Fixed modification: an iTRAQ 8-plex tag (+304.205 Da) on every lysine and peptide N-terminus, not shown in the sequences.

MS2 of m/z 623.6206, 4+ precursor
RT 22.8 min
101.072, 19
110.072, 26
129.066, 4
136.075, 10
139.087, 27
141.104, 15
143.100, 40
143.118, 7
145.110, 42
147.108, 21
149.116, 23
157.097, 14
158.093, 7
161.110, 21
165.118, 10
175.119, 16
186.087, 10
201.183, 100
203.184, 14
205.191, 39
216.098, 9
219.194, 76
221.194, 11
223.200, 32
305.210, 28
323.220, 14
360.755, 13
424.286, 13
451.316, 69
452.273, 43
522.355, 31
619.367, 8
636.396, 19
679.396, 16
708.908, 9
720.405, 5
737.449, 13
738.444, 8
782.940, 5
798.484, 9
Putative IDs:
#1 KYQTDIVQGLTNAK, probability 90%
Mods: only the fixed ones | Precursor mass error: -1.6 ppm | Bond coverage: 5 of 13 | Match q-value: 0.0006 | Source protein: Sodium/potassium-transporting ATPase subunit alpha (A0A3Q1G984) | Organism: Acanthochromis polyacanthus | Neutral mass: 2490.453 Da
Fragment annotation:
101.072	Imm-Q
136.075	Imm-Y
305.210	whole tag
451.316	y1
522.355	y2
619.367	precursor-NH3++++
636.396	y3
679.396	b6++
720.405	y4-NH3
737.449	y4

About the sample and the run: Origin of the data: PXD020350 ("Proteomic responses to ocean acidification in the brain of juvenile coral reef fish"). The sample derives from Acanthochromis polyacanthus. Sample details: material: whole brain; time: juvenile, 5 weeks old; extract: protein, tryptic peptides, SCX fractionated; mixed channels: control and elevated CO2 (short-term, long-term, inter-generational) for sensitive and tolerant parental phenotypes. Digestion enzyme: trypsin. The instrument in this experiment was Q Exactive HF.